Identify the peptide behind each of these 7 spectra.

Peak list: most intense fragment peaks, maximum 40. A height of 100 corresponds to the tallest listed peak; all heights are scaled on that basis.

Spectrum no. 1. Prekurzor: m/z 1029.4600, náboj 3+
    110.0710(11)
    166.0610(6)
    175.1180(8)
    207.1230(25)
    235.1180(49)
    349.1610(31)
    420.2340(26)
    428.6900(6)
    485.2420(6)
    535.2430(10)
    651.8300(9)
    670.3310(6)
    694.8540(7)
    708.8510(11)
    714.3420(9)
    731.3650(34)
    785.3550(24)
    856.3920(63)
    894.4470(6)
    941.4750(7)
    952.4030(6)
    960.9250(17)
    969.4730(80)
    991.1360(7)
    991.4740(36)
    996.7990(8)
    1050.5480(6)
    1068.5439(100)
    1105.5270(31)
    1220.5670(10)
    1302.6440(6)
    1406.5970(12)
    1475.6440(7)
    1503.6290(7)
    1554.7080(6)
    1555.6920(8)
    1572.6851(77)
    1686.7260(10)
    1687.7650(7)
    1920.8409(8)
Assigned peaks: 175.1180 is y1 | 535.2430 is y5 | 731.3650 is y7 | 991.4740 is y9 | 1105.5270 is y10 | 1406.5970 is y13 | 420.2340 is b1 | 670.3310 is b3 | 785.3550 is b4 | 856.3920 is b5 | 969.4730 is b6 | 1068.5439 is b7 | 1302.6440 is b9 | 651.8300 is b9²⁺ | 708.8510 is b10²⁺ | 714.3420 is y7-NH3 | 1475.6440 is y14-H3PO4 | 1572.6851 is y15-H3PO4 | 1686.7260 is y16-H3PO4 | 1920.8409 is y18-H3PO4 | 960.9250 is y18-H3PO4²⁺ | 1050.5480 is b7-H2O | 941.4750 is a6 | 996.7990 is prec-H3PO4³⁺ | 207.1230 is internal PH-CO | 235.1180 is internal PH | 349.1610 is internal PHN | 110.0710 is immonium H
Sequence: [iTRAQ8plex]-DYSDAIVPHNPS[Phospho]GEDNPYPVGSSER - 0.99
Mods: an iTRAQ 8-plex tag on the N-terminus and phosphorylation on S12
Cleavages seen: 14 of 24
Source protein: Uncharacterized protein (PHATRDRAFT_45689, B7FYJ4)
Location: 264-288
Species: Phaeodactylum tricornutum

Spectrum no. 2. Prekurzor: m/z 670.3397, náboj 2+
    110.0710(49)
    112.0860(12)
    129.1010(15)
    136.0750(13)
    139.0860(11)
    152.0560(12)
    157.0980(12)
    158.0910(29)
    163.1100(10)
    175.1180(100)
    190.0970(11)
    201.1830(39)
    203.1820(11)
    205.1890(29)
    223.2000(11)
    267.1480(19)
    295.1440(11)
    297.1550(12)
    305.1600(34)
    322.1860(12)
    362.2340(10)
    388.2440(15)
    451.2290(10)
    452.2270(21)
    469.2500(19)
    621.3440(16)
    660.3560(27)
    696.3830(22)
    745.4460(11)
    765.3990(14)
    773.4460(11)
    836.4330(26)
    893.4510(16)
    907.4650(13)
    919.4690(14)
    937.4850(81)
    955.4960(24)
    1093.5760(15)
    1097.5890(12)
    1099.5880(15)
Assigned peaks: 175.1180 is y1 | 322.1860 is y2 | 469.2500 is y3 | 696.3830 is y6 | 158.0910 is y1-NH3 | 305.1600 is y2-NH3 | 452.2270 is y3-NH3 | 765.3990 is y7-H3PO4 | 836.4330 is y8-H3PO4 | 660.3560 is b5-H3PO4 | 773.4460 is b6-H3PO4 | 621.3440 is prec-H3PO4²⁺ | 112.0860 is immonium R-NH3
Sequence: [iTRAQ8plex]-TAS[Phospho]GGLFFR - 0.85 or [iTRAQ8plex]-T[Phospho]ASGGLFFR - 0.10
Mods: an iTRAQ 8-plex tag on the N-terminus and phosphorylation on S3
Cleavages seen: 4 of 8
Source protein: Uncharacterized protein (PTTT1_LOCUS49223, A0A8J9SIF8)
Location: 64-72
Species: Phaeodactylum tricornutum

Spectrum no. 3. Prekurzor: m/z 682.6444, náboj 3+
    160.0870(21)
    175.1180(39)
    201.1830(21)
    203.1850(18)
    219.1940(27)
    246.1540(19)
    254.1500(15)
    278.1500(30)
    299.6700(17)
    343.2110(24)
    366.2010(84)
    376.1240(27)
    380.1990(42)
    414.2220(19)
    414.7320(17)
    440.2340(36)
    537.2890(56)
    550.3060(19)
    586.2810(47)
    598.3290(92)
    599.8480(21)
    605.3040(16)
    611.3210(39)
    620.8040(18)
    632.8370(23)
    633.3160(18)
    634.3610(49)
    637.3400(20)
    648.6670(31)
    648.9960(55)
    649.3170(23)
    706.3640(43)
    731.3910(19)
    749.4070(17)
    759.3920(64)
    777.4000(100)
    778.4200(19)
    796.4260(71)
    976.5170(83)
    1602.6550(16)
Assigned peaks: 175.1180 is y1 | 246.1540 is y2 | 343.2110 is y3 | 598.3290 is y6 | 299.6700 is y6²⁺ | 796.4260 is y8 | 586.2810 is y11²⁺ | 550.3060 is b3 | 637.3400 is b4 | 1602.6550 is b13 | 778.4200 is y8-H2O | 440.2340 is y9-H3PO4²⁺ | 976.5170 is y10-H3PO4 | 537.2890 is y11-H3PO4²⁺ | 706.3640 is b5-H3PO4 | 777.4000 is b6-H3PO4 | 376.1240 is internal PPT[Phospho]
Sequence: [iTRAQ8plex]-SGTSS[Phospho]APPT[Phospho]PTPGTPAR - 0.90
Mods: an iTRAQ 8-plex tag on the N-terminus, phosphorylation on S5 and phosphorylation on T9
Cleavages seen: 9 of 16
Source protein: Uncharacterized protein (PTTT1_LOCUS9026, A0A8J9S419)
Location: 304-320
Species: Phaeodactylum tricornutum

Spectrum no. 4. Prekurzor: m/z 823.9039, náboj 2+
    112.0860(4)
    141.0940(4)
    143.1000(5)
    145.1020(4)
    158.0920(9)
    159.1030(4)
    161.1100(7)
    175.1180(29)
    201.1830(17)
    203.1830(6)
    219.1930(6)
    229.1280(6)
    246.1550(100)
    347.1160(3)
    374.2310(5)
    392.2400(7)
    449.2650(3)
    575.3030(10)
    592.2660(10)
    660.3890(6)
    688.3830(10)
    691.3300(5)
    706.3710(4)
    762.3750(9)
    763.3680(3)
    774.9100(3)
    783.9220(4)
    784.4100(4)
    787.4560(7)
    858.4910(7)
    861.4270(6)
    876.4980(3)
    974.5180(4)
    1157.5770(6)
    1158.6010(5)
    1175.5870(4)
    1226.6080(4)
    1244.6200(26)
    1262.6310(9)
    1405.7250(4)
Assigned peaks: 175.1180 is y1 | 246.1550 is y2 | 592.2660 is y6 | 691.3300 is y7 | 762.3750 is y8 | 861.4270 is y9 | 974.5180 is y10 | 392.2400 is b1 | 449.2650 is b2 | 158.0920 is y1-NH3 | 229.1280 is y2-NH3 | 1157.5770 is y13-H3PO4 | 575.3030 is b4-H3PO4 | 688.3830 is b5-H3PO4 | 787.4560 is b6-H3PO4 | 858.4910 is b7-H3PO4 | 774.9100 is prec-H3PO4²⁺ | 347.1160 is internal SSGD | 112.0860 is immonium R-NH3
Sequence: [iTRAQ8plex]-SGGS[Phospho]LVAVSSGDAR - 0.98
Mods: an iTRAQ 8-plex tag on the N-terminus and phosphorylation on S4
Cleavages seen: 9 of 13
Source protein: PH domain-containing protein (PHATRDRAFT_49014, B7G974)
Location: 185-198
Species: Phaeodactylum tricornutum

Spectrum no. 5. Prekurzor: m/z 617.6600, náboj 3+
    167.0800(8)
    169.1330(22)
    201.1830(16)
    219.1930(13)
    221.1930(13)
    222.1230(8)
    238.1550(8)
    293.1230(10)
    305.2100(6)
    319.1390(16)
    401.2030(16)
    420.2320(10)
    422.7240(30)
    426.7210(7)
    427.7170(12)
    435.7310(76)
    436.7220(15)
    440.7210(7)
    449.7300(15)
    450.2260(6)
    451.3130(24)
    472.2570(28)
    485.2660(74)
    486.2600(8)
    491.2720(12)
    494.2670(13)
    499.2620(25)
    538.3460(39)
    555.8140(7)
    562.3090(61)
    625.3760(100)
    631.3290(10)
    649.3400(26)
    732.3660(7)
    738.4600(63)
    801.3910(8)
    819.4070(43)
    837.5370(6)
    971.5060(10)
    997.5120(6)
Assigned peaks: 451.3130 is y1 | 538.3460 is y2 | 625.3760 is y3 | 738.4600 is y4 | 420.2320 is b1 | 491.2720 is b2 | 562.3090 is b3 | 649.3400 is b4 | 631.3290 is b4-H2O | 819.4070 is b6-H3PO4 | 305.2100 is intact tag
Sequence: [iTRAQ8plex]-DAASTS[Phospho]PVLSSK[iTRAQ8plex] - 0.85 or [iTRAQ8plex]-DAAST[Phospho]SPVLSSK[iTRAQ8plex] - 0.15
Mods: an iTRAQ 8-plex tag on the N-terminus, phosphorylation on S6 and an iTRAQ 8-plex tag on K12
Cleavages seen: 8 of 11
Source protein: Uncharacterized protein (PTTT1_LOCUS36256, A0A8J9T8I1)
Location: 299-310
Species: Phaeodactylum tricornutum

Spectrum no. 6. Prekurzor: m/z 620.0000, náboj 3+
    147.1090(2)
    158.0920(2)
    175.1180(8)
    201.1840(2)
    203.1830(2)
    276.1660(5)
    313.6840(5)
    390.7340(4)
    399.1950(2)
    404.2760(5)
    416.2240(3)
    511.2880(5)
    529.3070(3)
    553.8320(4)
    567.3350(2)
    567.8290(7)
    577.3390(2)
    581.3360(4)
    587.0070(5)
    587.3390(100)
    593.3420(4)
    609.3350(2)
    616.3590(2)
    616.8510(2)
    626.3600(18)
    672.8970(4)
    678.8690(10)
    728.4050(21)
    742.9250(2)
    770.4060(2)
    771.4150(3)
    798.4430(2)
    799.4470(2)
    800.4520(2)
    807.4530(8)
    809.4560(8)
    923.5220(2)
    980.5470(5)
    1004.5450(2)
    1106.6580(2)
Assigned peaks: 175.1180 is y1 | 276.1660 is y2 | 404.2760 is b1 | 567.3350 is b2 | 390.7340 is b4²⁺ | 511.2880 is b7²⁺ | 567.8290 is b8²⁺ | 616.3590 is b9²⁺ | 672.8970 is b10²⁺ | 158.0920 is y1-NH3 | 416.2240 is y4-H3PO4 | 529.3070 is y5-H3PO4 | 626.3600 is y6-H3PO4 | 313.6840 is y6-H3PO4²⁺ | 923.5220 is y9-H3PO4 | 980.5470 is y10-H3PO4 | 678.8690 is y13-H3PO4²⁺ | 1004.5450 is b7-NH3 | 742.9250 is b12-H3PO4²⁺ | 587.3390 is prec-H3PO4³⁺
Sequence: [iTRAQ8plex]-VYGRGPSIPLAS[Phospho]TR - 0.98
Mods: an iTRAQ 8-plex tag on the N-terminus and phosphorylation on S12
Cleavages seen: 9 of 13
Source protein: Uncharacterized protein (PTTT1_LOCUS9340, A0A8J9S465)
Location: 176-189
Species: Phaeodactylum tricornutum

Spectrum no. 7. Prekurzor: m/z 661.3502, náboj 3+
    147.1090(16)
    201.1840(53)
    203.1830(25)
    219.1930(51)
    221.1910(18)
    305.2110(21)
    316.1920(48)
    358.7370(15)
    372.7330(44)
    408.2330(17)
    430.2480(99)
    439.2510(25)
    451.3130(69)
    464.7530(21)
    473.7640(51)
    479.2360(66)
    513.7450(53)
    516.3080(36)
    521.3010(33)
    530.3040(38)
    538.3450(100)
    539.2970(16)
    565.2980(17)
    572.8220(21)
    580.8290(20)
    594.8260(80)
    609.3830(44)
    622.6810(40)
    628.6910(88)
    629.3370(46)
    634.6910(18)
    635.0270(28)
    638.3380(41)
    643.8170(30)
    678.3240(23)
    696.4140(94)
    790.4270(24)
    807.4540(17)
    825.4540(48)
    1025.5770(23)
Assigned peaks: 451.3130 is y1 | 538.3450 is y2 | 609.3830 is y3 | 696.4140 is y4 | 825.4540 is y5 | 1025.5770 is y7 | 479.2360 is b5²⁺ | 643.8170 is b8²⁺ | 807.4540 is y5-H2O | 316.1920 is b3-H3PO4²⁺ | 372.7330 is b4-H3PO4²⁺ | 430.2480 is b5-H3PO4²⁺ | 473.7640 is b6-H3PO4²⁺ | 513.7450 is b6-H2O²⁺ | 530.3040 is b7-H3PO4²⁺ | 594.8260 is b8-H3PO4²⁺ | 638.3380 is b9-H3PO4²⁺ | 678.3240 is b9-H2O²⁺ | 628.6910 is prec-H3PO4³⁺ | 305.2110 is intact tag
Sequence: [iTRAQ8plex]-RTS[Phospho]LDSLESASK[iTRAQ8plex] - 0.90 or [iTRAQ8plex]-RT[Phospho]SLDSLESASK[iTRAQ8plex] - 0.10
Mods: an iTRAQ 8-plex tag on the N-terminus, phosphorylation on S3 and an iTRAQ 8-plex tag on K12
Cleavages seen: 6 of 11
Source protein: H15 domain-containing protein (PHATRDRAFT_50493, B7GE97)
Location: 975-986
Species: Phaeodactylum tricornutum

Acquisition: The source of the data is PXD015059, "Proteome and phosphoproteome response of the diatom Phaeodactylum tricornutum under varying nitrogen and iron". The sample was prepared from Phaeodactylum tricornutum. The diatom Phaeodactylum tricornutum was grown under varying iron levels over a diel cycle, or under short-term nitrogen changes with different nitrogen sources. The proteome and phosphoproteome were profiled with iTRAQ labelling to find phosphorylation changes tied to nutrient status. The sample: material: cells. Digestion protease: trypsin. The experiment used LTQ Orbitrap Velos as its mass spectrometer.